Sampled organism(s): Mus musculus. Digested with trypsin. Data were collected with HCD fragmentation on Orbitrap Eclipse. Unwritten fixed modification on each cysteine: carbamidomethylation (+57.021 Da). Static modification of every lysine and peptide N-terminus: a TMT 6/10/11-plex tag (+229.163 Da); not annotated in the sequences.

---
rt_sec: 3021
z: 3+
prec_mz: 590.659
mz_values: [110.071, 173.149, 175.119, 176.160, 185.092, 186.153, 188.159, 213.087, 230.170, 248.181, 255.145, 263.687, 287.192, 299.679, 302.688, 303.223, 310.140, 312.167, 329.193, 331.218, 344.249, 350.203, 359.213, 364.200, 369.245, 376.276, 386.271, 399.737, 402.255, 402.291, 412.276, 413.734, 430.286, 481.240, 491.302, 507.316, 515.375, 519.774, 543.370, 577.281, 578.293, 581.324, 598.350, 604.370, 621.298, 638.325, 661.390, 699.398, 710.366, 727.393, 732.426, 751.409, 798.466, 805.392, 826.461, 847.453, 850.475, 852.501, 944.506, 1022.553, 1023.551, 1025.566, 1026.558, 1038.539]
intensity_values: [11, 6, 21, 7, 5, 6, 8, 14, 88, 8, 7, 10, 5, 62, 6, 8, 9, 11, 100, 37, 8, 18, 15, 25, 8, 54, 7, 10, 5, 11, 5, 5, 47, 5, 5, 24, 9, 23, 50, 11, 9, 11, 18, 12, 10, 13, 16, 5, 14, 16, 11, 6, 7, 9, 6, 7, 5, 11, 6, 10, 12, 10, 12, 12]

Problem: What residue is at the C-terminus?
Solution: K, lysine.

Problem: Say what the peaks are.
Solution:
m/z 376.276: y1 +K
m/z 507.316: y2 +M
m/z 604.370: y3 +P
m/z 302.688: y3 2+
m/z 661.390: y4 +G
m/z 732.426: y5 +A
m/z 847.453: y6 +D
m/z 944.506: y7 +P
m/z 386.271: b1 +R
m/z 598.350: b3 +PD
m/z 299.679: b3 2+
m/z 727.393: b4 +E
m/z 364.200: b4 2+
m/z 826.461: b5 +V
m/z 413.734: b5 2+
m/z 1038.539: b7 +PD
m/z 519.774: b7 2+
m/z 1025.566: y8-H2O
m/z 578.293: y9-NH3 2+
m/z 581.324: b3-NH3
m/z 710.366: b4-NH3
m/z 699.398: a4
m/z 798.466: a5
m/z 230.170: tag ion

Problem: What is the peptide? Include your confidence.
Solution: RPDEVPDAGPMK [confident, 99%]
Probably mixed in: TVLPPDGPR (2+), giving y1 175.119, y3 329.193, b2 430.286, b3 543.370, y6 638.325, y7 751.409, y8 850.475, b6 852.501